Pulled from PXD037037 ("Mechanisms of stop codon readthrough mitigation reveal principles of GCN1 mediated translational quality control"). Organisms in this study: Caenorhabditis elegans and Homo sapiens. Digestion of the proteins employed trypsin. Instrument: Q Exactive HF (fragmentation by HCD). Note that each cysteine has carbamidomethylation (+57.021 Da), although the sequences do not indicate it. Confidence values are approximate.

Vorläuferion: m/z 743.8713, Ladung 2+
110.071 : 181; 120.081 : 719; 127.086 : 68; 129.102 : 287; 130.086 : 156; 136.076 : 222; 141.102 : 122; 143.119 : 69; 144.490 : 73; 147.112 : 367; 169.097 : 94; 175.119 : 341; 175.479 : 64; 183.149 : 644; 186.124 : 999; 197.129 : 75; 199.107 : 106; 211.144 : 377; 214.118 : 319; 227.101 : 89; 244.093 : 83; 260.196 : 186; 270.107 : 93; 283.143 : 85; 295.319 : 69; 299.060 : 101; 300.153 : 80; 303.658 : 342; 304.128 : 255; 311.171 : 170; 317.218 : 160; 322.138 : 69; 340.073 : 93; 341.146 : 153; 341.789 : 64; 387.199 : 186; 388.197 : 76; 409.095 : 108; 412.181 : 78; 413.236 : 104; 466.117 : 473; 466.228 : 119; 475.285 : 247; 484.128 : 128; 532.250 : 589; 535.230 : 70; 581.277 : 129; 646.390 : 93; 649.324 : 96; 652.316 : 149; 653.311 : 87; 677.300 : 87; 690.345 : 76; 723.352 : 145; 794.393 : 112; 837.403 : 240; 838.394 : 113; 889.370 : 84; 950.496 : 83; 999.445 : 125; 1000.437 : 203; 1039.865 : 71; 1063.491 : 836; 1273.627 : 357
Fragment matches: 175.119 y1, 387.199 y3, 581.277 y5, 652.316 y6, 723.352 y7, 794.393 y8, 1063.491 y11, 532.250 y11^2, 1273.627 y13, 214.118 b2, 311.171 b3, 186.124 a2, 244.093 int GDA, 270.107 int PGD, 341.146 int PGDA, 412.181 int PGDAA, 110.071 Imm-H
Possible peptides: {"NVPLPGDAAAGHPDR": 0.99}
PTMs: none | Precursor mass error: -3.0 ppm | Bond coverage: 9 of 14 | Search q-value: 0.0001 | From protein: Melatonin-related receptor (GPR50, Q13585) | Protein positions: 367-381 | Order taken from the database: N1-V2, P5-D7, G11-H12, P13-D14